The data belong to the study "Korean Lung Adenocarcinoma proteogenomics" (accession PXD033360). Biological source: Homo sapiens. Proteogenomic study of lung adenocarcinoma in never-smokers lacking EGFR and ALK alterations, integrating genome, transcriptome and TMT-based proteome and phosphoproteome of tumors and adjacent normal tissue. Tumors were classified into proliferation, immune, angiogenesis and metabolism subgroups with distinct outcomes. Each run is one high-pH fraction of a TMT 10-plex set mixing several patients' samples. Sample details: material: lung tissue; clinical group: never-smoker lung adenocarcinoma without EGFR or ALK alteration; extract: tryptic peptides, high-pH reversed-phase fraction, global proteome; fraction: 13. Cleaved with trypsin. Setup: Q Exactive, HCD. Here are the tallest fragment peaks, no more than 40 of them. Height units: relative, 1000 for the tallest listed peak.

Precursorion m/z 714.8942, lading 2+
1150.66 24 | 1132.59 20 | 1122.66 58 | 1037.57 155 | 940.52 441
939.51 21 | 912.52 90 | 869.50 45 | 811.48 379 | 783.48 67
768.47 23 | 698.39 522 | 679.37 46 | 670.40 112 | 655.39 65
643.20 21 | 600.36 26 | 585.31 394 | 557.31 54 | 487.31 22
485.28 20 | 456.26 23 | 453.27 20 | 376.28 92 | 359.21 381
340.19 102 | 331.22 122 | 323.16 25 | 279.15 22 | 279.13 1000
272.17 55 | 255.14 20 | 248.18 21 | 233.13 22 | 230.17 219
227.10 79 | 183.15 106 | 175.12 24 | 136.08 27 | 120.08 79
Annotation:
ion	m/z
y2	279.13
b1	359.21
b2	456.26
b3	585.31
b4	698.39
b5	811.48
b6	940.52
b7	1037.57
b8	1150.66
a1	331.22
a3	557.31
a4	670.40
a5	783.48
a6	912.52
a8	1122.66
PE internal	227.10
PEL internal	340.19
PELL internal	453.27
PELLEP internal	679.37
imm. Y	136.08
tag ion	230.17
Proposed sequence: [+229.1629]-EPELLEPIPY
ID confidence: 0.99
Modifications: a TMT 6/10/11-plex tag on the N-terminus
Error: -0.9 ppm
Matched intensity: 86%
Cleavages seen: 8 of 9
Protein: Large ribosomal subunit protein eL21 (RPL21, P46778)
Organism: Homo sapiens
Neutral mass: 1427.774 Da
Termini: one end was not made by the enzyme
Order taken from the database: P9-Y10